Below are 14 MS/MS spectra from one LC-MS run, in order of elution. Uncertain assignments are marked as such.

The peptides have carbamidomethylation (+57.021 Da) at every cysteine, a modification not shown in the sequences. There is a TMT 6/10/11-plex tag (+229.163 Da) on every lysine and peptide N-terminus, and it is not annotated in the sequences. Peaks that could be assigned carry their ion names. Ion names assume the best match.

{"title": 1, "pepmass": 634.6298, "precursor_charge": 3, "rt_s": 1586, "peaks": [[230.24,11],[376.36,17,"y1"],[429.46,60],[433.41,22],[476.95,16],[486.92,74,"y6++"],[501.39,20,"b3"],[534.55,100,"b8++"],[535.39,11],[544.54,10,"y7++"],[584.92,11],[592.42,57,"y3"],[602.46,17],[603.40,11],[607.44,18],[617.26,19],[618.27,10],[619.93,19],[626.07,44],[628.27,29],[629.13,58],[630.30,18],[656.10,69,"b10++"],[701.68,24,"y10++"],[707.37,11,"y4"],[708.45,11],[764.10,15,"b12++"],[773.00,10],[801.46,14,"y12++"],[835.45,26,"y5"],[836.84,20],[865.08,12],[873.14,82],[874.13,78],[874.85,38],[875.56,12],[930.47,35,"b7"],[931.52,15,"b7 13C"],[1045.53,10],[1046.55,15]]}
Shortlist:
1) AAEEQGDDQDSEK with a sodium ion in place of a proton (+21.982 Da); the site is not settled - probable, 90%
Protein: Heterogeneous nuclear ribonucleoprotein U-like protein 2 (HNRNPUL2, Q1KMD3); Neutral mass: 1900.868 Da

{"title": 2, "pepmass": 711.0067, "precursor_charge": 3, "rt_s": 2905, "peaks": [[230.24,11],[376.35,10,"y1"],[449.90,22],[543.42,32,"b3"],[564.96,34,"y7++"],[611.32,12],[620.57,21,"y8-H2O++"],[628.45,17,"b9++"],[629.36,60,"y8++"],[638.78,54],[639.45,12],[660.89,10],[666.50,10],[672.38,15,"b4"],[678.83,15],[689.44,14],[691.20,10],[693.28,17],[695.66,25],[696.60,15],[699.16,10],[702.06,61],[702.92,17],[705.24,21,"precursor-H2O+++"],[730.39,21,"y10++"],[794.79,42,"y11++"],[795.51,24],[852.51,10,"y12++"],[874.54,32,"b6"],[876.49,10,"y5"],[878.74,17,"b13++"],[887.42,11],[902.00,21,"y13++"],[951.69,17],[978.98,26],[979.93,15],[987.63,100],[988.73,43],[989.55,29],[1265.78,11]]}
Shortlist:
1) VVDESDETENQEEK and a sodium ion in place of a proton (+21.982 Da), position not fixed by the fragments - probable, 90%
Protein: WD repeat and HMG-box DNA-binding protein 1 (WDHD1, O75717); Neutral mass: 2129.998 Da

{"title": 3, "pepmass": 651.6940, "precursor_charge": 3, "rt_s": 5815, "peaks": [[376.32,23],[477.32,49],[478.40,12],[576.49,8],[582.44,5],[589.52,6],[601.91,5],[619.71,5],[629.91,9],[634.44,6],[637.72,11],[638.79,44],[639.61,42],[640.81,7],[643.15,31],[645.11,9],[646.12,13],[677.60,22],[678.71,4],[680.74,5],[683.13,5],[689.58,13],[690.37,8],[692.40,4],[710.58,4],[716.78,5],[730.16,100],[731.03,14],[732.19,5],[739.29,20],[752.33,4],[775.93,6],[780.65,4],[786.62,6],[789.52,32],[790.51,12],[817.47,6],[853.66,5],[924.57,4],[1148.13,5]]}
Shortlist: no peptide assigned
Neutral mass: 1952.060 Da

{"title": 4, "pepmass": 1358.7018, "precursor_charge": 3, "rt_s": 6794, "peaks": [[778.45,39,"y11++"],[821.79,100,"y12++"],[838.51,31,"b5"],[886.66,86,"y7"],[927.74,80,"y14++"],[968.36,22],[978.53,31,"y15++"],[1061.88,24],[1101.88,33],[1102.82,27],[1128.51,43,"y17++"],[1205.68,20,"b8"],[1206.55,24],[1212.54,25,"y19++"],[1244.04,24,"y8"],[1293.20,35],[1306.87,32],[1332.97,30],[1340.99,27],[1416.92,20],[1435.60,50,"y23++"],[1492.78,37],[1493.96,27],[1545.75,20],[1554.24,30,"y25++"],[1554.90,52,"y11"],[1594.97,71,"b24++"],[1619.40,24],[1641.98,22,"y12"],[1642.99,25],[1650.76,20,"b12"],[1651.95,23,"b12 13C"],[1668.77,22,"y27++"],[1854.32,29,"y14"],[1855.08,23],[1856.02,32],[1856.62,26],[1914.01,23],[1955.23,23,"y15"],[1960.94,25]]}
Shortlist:
1) AFQYVETHGEVCPAN[Deamidated]WTPDSPTIKPSPAASK - possible, 45%
Neutral mass: 4073.084 Da

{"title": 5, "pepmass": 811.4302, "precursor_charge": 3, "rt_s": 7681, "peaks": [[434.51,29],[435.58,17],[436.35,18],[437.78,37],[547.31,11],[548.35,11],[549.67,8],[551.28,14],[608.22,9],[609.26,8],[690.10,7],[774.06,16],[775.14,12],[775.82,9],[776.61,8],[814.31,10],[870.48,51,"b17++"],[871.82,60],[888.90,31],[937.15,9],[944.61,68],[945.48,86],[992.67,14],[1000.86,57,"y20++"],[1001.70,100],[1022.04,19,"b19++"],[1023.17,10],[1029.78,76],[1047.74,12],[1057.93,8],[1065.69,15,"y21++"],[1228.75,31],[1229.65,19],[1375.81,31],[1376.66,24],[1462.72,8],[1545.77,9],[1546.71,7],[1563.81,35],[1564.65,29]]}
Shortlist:
1) AEAEGVPTTPGPASGSTFRGRR selected as M+2 - likely, 70%
Neutral mass: 2431.269 Da (M+2 peak)

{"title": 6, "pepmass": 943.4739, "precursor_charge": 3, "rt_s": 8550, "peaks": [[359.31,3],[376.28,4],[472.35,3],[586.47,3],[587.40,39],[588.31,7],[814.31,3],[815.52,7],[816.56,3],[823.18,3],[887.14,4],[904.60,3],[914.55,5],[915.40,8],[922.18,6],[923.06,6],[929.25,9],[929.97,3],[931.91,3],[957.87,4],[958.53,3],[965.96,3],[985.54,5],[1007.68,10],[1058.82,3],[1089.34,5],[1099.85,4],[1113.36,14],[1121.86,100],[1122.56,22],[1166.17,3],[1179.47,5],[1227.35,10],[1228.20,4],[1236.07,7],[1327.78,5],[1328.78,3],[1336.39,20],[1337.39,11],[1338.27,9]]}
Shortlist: none found
Neutral mass: 2827.400 Da

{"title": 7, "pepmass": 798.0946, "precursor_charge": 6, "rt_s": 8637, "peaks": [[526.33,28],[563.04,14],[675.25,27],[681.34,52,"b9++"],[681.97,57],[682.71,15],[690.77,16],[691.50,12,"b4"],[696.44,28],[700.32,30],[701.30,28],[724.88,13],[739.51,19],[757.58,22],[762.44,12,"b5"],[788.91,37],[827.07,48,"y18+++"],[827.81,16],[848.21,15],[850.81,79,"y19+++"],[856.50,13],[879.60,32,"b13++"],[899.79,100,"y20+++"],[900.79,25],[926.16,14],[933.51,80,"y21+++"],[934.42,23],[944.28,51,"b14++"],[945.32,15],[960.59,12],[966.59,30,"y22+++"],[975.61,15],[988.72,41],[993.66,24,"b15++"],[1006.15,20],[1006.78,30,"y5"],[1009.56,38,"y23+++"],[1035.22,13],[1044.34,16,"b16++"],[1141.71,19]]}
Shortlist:
1) FENAAAGNKPEAVEVTFADFDGVLYHISNPNGDKTK selected as M+1 - likely, 70%
2) FENAAAGNKPEAVEVTFADFDGVLYHISNPN[Deamidated]GDKTK - unlikely, 20%
Protein: Actin-related protein 2/3 complex subunit 2 (ARPC2, O15144); Neutral mass: 4782.524 Da (M+1 peak)

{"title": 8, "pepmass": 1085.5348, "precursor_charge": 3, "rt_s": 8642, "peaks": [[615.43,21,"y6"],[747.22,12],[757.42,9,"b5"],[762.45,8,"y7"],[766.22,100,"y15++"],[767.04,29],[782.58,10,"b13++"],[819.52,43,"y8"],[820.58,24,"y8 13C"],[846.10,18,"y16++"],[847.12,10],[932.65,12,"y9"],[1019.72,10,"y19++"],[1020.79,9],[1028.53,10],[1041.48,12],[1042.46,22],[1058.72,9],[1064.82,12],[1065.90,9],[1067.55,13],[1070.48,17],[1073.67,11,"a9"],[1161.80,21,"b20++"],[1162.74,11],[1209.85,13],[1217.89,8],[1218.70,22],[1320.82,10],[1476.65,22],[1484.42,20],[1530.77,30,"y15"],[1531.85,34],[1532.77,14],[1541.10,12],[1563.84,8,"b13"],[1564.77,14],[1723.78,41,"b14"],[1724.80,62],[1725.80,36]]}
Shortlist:
1) IIMIGDGATDM[Oxidation]EACPPADAFIGFGGNVIR selected as M+1 - likely, 80%
2) IIM[Oxidation]IGDGATDMEACPPADAFIGFGGNVIR selected as M+1 - unlikely, 10%
Protein: Phosphoserine phosphatase (PSPH, P78330); Neutral mass: 3253.583 Da (M+1 peak)

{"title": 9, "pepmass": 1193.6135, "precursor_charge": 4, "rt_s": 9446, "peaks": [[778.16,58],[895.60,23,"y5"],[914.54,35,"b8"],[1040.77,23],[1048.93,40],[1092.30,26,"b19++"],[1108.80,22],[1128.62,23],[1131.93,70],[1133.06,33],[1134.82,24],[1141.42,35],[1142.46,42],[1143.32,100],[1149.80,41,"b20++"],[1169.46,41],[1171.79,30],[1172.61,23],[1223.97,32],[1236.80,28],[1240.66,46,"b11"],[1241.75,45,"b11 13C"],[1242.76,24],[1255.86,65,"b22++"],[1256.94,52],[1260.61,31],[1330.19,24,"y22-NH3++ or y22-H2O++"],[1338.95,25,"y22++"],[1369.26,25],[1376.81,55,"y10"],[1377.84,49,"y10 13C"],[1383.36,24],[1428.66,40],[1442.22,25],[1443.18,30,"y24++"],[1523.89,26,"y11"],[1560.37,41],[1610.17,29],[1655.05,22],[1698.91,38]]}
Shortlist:
1) GSTPEAAAQVVQWVSFADSDIVPPASTWVFPTLGIMHHNK + a sodium ion in place of a proton (+21.982 Da) (site open) - possible, 40%
Neutral mass: 4770.425 Da

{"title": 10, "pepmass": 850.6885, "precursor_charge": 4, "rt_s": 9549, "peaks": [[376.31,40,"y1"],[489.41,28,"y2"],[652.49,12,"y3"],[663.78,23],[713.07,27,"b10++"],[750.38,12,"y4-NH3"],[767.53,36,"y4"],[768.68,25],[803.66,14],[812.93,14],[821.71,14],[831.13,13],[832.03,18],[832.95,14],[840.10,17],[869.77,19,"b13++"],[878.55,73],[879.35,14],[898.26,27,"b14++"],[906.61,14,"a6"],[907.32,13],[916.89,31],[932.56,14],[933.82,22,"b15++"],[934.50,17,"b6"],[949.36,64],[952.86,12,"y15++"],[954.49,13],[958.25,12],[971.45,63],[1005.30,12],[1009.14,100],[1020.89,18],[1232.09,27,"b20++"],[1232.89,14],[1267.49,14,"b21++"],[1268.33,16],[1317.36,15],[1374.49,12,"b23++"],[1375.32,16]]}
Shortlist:
1) DVQNTFYDIVAELGAMEHAQAVDYIK selected as M+1 - likely, 70%
2) DVQNTFYDIVAELGAMEHAQ[Deamidated]AVDYIK - unlikely, 10%
Protein: NADPH--cytochrome P450 reductase (POR, P16435); Neutral mass: 3398.725 Da (M+1 peak)

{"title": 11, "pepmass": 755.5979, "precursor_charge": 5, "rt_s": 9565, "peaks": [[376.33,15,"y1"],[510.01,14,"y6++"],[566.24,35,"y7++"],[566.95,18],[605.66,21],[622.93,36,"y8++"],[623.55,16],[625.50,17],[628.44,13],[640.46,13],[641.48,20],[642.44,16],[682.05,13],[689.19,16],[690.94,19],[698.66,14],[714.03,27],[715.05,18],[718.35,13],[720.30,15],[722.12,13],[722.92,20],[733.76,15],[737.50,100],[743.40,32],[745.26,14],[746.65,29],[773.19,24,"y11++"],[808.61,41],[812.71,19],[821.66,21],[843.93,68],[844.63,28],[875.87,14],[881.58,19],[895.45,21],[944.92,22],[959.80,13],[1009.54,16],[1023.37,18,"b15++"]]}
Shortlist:
1) NDWETTIENFHVVETLADNAIIIYQTHK selected as M+1 - likely, 65%
Neutral mass: 3772.953 Da (M+1 peak)

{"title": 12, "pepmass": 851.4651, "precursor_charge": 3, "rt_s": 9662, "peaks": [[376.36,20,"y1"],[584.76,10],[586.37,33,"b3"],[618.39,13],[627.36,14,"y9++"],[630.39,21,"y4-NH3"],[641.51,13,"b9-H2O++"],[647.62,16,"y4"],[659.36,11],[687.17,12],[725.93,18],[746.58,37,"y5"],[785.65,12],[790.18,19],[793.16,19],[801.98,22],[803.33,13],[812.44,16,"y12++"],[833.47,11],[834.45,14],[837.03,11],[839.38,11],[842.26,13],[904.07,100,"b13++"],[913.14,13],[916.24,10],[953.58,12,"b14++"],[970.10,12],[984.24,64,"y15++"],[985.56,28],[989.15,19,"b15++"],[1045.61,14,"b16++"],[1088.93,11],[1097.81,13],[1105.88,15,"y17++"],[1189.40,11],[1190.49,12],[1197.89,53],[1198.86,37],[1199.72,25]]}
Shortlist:
1) LQDTLEQIEEQLDVALSK and a sodium ion in place of a proton (+21.982 Da), position not fixed by the fragments - possible, 40%
Neutral mass: 2551.373 Da

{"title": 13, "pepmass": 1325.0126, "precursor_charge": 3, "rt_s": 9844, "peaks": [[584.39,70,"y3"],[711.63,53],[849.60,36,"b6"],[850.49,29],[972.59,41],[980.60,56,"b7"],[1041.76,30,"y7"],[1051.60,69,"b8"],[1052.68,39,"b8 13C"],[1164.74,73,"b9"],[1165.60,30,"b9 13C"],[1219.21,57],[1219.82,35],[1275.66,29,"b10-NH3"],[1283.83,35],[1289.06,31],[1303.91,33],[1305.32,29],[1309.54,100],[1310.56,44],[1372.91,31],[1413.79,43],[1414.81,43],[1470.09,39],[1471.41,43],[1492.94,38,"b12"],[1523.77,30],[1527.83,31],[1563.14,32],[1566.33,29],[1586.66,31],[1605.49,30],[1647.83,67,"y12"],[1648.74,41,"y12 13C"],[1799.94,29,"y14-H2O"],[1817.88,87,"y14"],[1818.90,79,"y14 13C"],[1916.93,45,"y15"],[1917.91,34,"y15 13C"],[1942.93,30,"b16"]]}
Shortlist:
1) FQSSAVMALQEASEAYLVGLFEDTNLCAIHAK selected as M+1 - probable, 85%
Mods: only the fixed ones; Protein: Histone H3.2 (H3C15, Q71DI3); Neutral mass: 3972.016 Da (M+1 peak)

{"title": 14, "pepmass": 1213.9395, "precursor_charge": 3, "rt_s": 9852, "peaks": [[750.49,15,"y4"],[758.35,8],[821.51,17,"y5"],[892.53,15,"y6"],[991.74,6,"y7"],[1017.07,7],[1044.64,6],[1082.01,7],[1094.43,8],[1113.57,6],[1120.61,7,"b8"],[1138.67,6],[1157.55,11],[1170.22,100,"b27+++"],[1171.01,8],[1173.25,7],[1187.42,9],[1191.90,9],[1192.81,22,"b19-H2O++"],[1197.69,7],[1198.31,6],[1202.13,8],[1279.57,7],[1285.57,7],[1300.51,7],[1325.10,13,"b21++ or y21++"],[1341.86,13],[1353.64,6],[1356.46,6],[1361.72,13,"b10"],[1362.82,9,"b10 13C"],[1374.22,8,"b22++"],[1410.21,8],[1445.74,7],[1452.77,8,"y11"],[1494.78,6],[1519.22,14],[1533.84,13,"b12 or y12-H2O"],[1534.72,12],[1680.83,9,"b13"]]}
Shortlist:
1) VGTDM[Oxidation]LEEQITAFEDYVQSMDVAAFNKI selected as M+1 - probable, 90%
Mods: oxidation on M5; Protein: Elongation factor 1-beta (EEF1B2, P24534); Neutral mass: 3638.797 Da (M+1 peak)

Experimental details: Material from Homo sapiens was analysed. Enzyme: trypsin. MS instrument: Orbitrap Fusion Lumos | fragmentation: CID. Low-resolution MS/MS; allow 0.5 m/z on fragment masses.